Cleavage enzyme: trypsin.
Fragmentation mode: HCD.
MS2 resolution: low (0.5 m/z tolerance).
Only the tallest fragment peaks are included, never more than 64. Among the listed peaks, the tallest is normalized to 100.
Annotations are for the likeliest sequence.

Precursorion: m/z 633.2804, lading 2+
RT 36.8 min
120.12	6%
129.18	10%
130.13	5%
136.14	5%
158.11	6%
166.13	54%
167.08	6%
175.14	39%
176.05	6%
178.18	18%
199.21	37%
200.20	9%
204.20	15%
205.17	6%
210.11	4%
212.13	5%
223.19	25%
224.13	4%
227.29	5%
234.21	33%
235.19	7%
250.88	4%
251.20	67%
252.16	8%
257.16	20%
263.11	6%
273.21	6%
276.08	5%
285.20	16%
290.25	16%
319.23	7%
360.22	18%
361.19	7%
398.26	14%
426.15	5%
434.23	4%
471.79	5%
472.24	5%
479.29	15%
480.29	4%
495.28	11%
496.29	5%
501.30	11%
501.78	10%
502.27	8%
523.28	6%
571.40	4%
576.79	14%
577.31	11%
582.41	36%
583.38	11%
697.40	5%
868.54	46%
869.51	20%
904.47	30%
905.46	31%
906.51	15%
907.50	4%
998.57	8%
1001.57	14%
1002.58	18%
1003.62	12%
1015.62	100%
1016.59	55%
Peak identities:
- 175.14: y1 +R
- 290.25: y2 +D
- 582.41: y4 +YE
- 697.40: y5 +D
- 868.54: y7 +GN
- 1015.62: y8 +F
- 576.79: y9^2 +H
- 251.20: b2 +IH
- 398.26: b3 +F
- 285.20: b5^2 +GN
- 158.11: y1-17
- 273.21: y2-17
- 998.57: y8-17
- 223.19: a2
- 120.12: F immonium
- 136.14: Y immonium
- 583.38: y4 iso1
- 869.51: y7 iso1
- 1016.59: y8 iso1
Hits: {"IHFGNDYEDR": "almost certain"}
Mods: none; Theoretical neutral mass: 1264.5473 Da; Precursor error: -0.8 ppm; Cleavage: one end was not made by the enzyme; Order not shown by the fragments: G4-N5, Y7-E8